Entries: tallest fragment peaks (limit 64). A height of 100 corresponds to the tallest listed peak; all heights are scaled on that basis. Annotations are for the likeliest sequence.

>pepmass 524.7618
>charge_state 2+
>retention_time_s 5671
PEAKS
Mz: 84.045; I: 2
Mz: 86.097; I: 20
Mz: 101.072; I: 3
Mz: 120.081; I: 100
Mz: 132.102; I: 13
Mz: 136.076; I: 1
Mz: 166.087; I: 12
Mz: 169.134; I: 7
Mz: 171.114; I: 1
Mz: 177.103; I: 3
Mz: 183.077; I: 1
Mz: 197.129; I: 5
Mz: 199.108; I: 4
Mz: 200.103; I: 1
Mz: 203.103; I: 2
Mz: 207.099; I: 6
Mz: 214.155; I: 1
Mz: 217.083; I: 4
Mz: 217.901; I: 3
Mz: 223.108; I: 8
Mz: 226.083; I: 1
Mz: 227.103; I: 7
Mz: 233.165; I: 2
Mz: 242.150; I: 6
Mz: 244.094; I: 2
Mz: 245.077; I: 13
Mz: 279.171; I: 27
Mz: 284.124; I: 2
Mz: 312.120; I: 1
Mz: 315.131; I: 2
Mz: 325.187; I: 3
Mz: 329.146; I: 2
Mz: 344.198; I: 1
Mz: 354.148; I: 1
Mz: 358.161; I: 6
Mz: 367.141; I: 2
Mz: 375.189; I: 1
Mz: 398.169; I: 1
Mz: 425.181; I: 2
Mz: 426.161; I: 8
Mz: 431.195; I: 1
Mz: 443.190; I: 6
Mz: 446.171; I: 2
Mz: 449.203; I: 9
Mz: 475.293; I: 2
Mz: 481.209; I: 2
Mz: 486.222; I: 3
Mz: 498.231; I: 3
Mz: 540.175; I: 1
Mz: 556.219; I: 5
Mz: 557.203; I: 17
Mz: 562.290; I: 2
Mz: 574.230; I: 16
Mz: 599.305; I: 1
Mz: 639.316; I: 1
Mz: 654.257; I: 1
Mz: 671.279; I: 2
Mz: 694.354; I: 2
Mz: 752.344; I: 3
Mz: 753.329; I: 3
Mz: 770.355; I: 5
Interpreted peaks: 84.045 -> imm E-H2O; 86.097 -> imm L/I; 101.072 -> a1; 120.081 -> imm F; 132.102 -> y1; 169.134 -> int PV-CO; 183.077 -> b2-NH3; 197.129 -> int PV; 200.103 -> b2; 226.083 -> int EN-H2O; 244.094 -> int EN; 279.171 -> y2; 312.120 -> b3-NH3; 315.131 -> int AEN; 329.146 -> b3; 344.198 -> int PVF; 425.181 -> b4-H2O; 426.161 -> b4-NH3; 443.190 -> b4; 446.171 -> int AENM; 475.293 -> y4; 556.219 -> b5-H2O; 557.203 -> b5-NH3; 574.230 -> b5; 654.257 -> b6-NH3; 671.279 -> b6; 752.344 -> b7-H2O; 753.329 -> b7-NH3; 770.355 -> b7
Peptide call: QAENMPVFL
Confidence: 99%
PTMs: none
Formula: C47H73N11O14S
Intensity explained: 69%
Cleavages seen: 7 of 8
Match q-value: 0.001
Taxon: Homo sapiens
Neutral mass: 1047.509 Da

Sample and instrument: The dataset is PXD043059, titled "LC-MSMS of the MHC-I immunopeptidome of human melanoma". Biological source: Homo sapiens. Enzyme: none (no digestion step). The measurements were made on orbitrap.